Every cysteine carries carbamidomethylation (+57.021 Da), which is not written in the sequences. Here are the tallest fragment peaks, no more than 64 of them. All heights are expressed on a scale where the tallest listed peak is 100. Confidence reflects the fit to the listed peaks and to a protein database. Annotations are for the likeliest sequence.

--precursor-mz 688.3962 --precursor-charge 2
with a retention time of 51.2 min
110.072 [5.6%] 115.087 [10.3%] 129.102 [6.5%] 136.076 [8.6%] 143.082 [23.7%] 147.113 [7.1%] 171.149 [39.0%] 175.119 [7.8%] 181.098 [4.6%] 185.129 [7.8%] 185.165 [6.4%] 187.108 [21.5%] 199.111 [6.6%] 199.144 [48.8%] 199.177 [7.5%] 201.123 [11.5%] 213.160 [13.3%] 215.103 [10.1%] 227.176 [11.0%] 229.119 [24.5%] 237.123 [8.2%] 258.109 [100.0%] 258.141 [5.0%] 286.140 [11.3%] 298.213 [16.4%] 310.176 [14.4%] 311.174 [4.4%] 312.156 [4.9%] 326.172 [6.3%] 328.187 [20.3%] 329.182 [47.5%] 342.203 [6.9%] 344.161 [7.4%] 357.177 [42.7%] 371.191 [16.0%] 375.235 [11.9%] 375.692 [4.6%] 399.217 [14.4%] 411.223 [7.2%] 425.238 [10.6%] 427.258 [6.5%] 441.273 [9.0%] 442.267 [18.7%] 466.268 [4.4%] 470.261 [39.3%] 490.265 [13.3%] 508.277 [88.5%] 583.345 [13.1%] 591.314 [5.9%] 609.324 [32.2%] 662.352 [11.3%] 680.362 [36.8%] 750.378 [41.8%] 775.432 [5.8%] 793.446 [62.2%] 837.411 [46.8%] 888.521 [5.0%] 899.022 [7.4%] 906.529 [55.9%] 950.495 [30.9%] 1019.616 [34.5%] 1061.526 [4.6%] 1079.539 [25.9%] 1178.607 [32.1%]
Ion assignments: 115.087 is a2, 129.102 is y1-H2O, 136.076 is imm. Y, 143.082 is b2, 147.113 is y1, 185.129 is internal IA, 185.165 is internal VL-CO, 187.108 is internal DV-CO, 213.160 is internal VL, 215.103 is internal DV, 227.176 is internal LI, 258.109 is b3, 286.140 is internal ADV, 298.213 is internal IIA, 310.176 is y2, 328.187 is internal DVL, 329.182 is a4, 357.177 is b4, 371.191 is internal ATPT, 411.223 is y3, 441.273 is internal DVLI, 442.267 is a5, 470.261 is b5, 490.265 is y4-H2O, 508.277 is y4, 583.345 is b6, 591.314 is y5-H2O, 609.324 is y5, 662.352 is y6-H2O, 680.362 is y6, 775.432 is y7-H2O, 793.446 is y7, 888.521 is y8-H2O, 906.529 is y8, 1019.616 is y9
Leading candidate: AADVLIIATPTYK (99%)
Modifications: none
Molecular formula: C64H106N14O19
Calculated mass: 1374.7759 Da
Precursor mass error: +1.4 ppm
Share of listed intensity explained: 65%
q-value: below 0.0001
Protein: FMN reductase (Sulfate starvation-induced protein 4) (SSI4) (FRAAL0777, Q0RSL3)
Position in protein: 47-59
Protein's organism: Frankia alni
Precursor neutral mass: 1374.778 Da

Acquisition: Taxonomy: Frankia alni ACN14a. Recorded for this sample: strain: ACN14a. enzyme=trypsin. MS used: Q Exactive.